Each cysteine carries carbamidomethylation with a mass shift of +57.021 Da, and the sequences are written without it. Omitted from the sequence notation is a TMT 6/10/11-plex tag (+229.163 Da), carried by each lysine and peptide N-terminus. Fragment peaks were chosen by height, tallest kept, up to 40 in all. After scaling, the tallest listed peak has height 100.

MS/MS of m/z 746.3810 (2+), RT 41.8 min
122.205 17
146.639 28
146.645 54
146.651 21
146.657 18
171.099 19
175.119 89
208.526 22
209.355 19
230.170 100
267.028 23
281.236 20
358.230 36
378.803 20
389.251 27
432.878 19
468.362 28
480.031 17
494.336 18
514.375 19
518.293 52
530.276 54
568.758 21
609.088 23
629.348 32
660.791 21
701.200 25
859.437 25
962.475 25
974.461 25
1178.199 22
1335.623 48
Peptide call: QGDVTEDETIR
Certainty: 99%
Modified residues: only the fixed ones
Molecular formula: C58[13C]4H103N16[15N]O25
Calculated monoisotopic mass: 1490.7416 Da
Bonds covered: 7 of 10
Protein: Vacuolar protein-sorting-associated protein 36 (Vps36, Q91XD6)
Residues: 206-216
Measured neutral mass: 1490.747 Da
Peak annotations: cleaved tag 230.170; y1 175.119; b3 530.276; y4 518.293; b1 358.230; b4 629.348; y3 389.251; b6 859.437; b7 974.461; y8 962.475

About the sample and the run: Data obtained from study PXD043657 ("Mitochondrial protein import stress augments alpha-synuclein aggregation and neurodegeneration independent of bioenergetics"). Taxon: Mus musculus. Recorded for this sample: material: spinal cord, Triton X-100 insoluble fraction; extract: 0.5% Triton X-100 insoluble fraction. The sample was digested using trypsin. Recorded on Orbitrap Fusion Lumos.